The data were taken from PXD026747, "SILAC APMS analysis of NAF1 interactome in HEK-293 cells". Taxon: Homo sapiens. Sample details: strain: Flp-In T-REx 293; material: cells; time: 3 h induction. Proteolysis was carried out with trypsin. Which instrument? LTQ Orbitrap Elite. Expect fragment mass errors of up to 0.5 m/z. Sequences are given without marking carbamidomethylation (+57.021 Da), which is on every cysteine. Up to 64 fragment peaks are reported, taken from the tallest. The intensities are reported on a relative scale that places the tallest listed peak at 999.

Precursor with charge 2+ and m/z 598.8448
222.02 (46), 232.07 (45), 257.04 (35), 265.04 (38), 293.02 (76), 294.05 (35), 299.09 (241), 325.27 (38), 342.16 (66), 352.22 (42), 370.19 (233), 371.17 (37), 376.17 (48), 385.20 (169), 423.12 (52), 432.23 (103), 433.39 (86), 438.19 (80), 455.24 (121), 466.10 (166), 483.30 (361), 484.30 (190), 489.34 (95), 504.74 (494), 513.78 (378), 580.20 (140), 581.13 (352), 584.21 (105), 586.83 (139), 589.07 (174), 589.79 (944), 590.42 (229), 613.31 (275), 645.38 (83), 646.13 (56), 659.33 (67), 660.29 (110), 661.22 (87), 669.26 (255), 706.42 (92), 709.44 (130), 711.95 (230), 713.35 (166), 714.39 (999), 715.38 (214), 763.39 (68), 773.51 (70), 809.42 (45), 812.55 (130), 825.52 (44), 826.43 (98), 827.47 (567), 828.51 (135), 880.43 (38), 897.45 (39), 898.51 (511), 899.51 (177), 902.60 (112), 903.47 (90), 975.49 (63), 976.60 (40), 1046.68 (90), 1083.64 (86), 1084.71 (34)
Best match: LGQALTEVYAK[Label:2H(4)]
Confidence in the match: 0.99
Molecular formula: C54H85[2H]4N13O17
Calculated mass: 1195.6750 Da
Precursor error: +0.0 ppm
Matched intensity: 66%
Protein match: Vigilin (HDLBP, Q00341)
Species: Homo sapiens
Stretches of unproven order: none
Matched peaks:
222.02,y2
385.20,y3
484.30,y4
613.31,y5
714.39,y6
827.47,y7
898.51,y8
513.78,y9++
1083.64,y10
299.09,b3
370.19,b4
483.30,b5
584.21,b6
713.35,b7
812.55,b8
975.49,b9
1046.68,b10
809.42,y7-H2O
880.43,y8-H2O
504.74,y9-H2O++
352.22,b4-H2O
342.16,a4
455.24,a5
589.79,prec-H2O++
371.17,b4 13C
715.38,y6 13C
828.51,y7 13C
899.51,y8 13C
976.60,b9 13C
1084.71,y10 13C